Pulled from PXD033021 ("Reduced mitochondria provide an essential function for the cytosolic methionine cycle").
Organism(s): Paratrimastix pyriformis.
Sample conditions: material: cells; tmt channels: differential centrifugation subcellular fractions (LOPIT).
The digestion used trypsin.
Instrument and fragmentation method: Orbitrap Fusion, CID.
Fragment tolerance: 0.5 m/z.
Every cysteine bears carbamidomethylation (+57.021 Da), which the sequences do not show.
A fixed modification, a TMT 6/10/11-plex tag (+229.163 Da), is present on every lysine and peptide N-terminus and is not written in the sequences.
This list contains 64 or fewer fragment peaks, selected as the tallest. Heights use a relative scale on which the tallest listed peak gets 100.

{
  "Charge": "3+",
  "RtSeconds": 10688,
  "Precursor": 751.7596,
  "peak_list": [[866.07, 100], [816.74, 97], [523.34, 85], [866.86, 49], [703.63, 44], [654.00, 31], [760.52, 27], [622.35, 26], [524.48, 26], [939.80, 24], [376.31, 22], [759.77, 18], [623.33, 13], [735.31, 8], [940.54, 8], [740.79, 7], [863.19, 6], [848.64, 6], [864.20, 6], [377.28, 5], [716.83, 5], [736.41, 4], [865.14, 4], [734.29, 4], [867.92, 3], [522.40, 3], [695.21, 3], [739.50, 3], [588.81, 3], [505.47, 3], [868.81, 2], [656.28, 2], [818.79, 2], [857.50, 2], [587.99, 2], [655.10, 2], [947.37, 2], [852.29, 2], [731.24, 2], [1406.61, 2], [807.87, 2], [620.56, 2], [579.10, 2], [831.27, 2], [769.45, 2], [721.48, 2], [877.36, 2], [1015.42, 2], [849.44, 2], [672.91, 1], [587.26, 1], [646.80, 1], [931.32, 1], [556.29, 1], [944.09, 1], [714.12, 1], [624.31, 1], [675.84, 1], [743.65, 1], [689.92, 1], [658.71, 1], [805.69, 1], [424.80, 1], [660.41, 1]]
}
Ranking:
- EIDEFPTNMVLLVFK, probability 99%
Molecular formula: C100[13C]8H171N19[15N]2O28S
Mass error: +1.7 ppm
Matched intensity: 74%
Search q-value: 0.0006
Protein match: RING-type domain-containing protein (PAPYR_6404, A0ABQ8UFE7)
Location: 620-634
Protein's organism: Paratrimastix pyriformis
Precursor neutral mass: 2252.257 Da
Annotated peaks: b13^2 at 866.07 | b12^2 at 816.74 | y2 at 523.34 | b10^2 at 703.63 | b9^2 at 654.00 | y3 at 622.35 | y2 M+1 at 524.48 | b14^2 or y14-NH3^2 at 939.80 | y1 at 376.31 | b11^2 at 759.77 | y3 M+1 at 623.33 | y4 at 735.31 | y5 at 848.64 | y1 M+1 at 377.28 | y4 M+1 at 736.41 | b7-H2O^2 at 522.40 | y2-H2O at 505.47 | y5 M+1 at 849.44